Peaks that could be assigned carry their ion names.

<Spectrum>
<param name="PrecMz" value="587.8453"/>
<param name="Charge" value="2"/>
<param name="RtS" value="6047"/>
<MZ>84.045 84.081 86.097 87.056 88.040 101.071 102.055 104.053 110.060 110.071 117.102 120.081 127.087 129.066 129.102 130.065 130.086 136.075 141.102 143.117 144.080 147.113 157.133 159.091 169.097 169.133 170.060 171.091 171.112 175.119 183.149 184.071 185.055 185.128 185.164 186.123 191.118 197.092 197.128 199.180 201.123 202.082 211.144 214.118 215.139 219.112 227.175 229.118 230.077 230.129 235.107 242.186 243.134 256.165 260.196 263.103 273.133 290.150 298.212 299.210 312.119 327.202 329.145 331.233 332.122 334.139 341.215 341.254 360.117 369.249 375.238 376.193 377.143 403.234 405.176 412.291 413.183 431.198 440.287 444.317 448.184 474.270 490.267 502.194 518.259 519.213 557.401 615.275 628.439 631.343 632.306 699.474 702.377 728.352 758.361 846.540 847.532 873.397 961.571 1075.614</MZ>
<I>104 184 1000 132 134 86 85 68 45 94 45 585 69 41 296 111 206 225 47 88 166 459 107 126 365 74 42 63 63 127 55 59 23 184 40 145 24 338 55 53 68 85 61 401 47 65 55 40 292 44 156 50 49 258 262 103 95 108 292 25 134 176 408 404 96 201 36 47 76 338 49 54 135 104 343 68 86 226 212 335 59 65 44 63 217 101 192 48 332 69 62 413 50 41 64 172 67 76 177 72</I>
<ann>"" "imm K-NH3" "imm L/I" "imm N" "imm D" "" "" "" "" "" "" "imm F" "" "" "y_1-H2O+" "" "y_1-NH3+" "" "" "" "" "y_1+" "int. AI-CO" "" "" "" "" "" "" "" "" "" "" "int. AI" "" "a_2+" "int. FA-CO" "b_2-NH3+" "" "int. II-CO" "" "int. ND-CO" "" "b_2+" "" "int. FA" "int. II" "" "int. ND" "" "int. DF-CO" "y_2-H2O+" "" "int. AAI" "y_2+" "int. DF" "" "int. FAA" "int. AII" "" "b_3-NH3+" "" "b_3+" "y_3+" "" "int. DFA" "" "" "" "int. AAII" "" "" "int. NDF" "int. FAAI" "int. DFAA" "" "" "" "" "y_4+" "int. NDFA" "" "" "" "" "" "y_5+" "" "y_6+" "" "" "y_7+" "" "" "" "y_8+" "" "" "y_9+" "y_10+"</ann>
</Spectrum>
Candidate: VNDFAAIIALK, 0.99
Error: +0.2 ppm; Bond coverage: 10 of 10; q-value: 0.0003; Observed mass: 1173.676 Da; Residues whose order the peaks leave open: none

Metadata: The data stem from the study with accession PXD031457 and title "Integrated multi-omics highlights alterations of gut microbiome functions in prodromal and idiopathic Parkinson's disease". Fecal proteins reduced (DTT), alkylated (iodoacetamide), SP3 bead clean-up, trypsin digestion, two peptide elution fractions; nanoLC on Acclaim PepMap C18 coupled via TriVersa NanoMate to Q Exactive HF, full MS 350-1550 m/z at 120,000 resolution, label-free. Digestion was done with trypsin. Mass spectrometer: Q Exactive HF.